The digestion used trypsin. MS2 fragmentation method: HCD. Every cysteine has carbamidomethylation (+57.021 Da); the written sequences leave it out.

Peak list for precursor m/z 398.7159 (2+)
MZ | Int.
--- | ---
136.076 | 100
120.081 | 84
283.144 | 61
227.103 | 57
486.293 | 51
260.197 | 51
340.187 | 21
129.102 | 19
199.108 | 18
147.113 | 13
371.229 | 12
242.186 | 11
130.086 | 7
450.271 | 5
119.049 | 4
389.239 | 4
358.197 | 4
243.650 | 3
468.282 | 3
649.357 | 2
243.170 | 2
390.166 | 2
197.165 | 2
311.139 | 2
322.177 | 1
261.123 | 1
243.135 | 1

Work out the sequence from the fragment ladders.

With a charge of 2+, the precursor at m/z 398.7159 amounts to 795.417 Da as a neutral molecule.

y ions, from the C-terminus, starting at water plus a proton (19.018):
y1 147.113: +128.095 = K
y2 260.197: +113.084 = L/I
y3 389.239: +129.042 = E
y4 486.293: +97.054 = P
y5 649.357: +163.064 = Y
From the end of the y ladder to the whole peptide (MH+): 147.07 = F

The spectrum matches FYPELK, whose calculated mass is 795.417 Da. Caveat: nothing in these steps tells L from I.

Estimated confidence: confident, 99%
Ions assigned: 147.113: y1, 260.197: y2, 389.239: y3, 486.293: y4, 243.650: y4^2, 649.357: y5, 311.139: b2, 129.102: y1-18, 130.086: y1-17, 242.186: y2-18, 243.170: y2-17, 371.229: y3-18, 468.282: y4-18, 283.144: a2, 199.108: internal PE-28, 227.103: internal PE, 243.135: internal EL, 261.123: internal YP, 322.177: internal PEL-18, 340.187: internal PEL, 390.166: internal YPE, 120.081: imm. F, 136.076: imm. Y